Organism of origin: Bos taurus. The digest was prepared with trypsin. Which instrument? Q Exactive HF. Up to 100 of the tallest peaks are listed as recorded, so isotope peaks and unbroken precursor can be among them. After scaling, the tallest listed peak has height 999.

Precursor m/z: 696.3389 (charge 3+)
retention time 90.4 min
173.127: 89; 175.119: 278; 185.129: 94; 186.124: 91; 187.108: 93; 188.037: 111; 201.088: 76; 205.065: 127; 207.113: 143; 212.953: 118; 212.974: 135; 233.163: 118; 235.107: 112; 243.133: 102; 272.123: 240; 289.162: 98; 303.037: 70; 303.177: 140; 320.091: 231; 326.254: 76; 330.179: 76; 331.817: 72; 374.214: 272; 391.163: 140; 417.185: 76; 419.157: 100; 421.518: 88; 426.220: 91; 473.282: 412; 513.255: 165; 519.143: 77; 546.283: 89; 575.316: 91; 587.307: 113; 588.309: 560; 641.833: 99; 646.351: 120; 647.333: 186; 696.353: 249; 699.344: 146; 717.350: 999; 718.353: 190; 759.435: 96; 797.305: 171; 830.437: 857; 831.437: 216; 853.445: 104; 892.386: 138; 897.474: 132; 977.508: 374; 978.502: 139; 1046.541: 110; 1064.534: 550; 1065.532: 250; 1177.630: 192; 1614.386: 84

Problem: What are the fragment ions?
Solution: 717.350 = y6 | 830.437 = y7 | 588.309 = y5 | 1064.534 = y9 | 473.282 = y4 | 977.508 = y8 | 175.119 = y1 | 374.214 = y3 | 1065.532 = y9 isotope | 320.091 = b3 | 831.437 = y7 isotope | 1177.630 = y10 | 718.353 = y6 isotope | 797.305 = b8 | 699.344 = y6-H2O | 207.113 = int(SF-CO) | 303.177 = y2 | 391.163 = a4 | 892.386 = b9-H2O | 205.065 = b2 | 235.107 = int(SF) | 243.133 = int(IE) | 419.157 = b4 | 187.108 = int(VS)

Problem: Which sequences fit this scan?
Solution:
- GM[+15.9949]DVSFSGILSFIEDVAQR: 99%

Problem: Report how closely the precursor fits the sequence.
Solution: Expected m/z 696.3420; deviation -4.4 ppm.

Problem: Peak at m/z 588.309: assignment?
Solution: m/z 588.309 is identified as y5, representing the last 5 residues (DVAQR), charge 1+.

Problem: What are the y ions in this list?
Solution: y1, y2, y3, y4, y5, y6, y7, y8, y9 and y10.

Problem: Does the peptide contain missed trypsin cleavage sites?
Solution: Count: 0.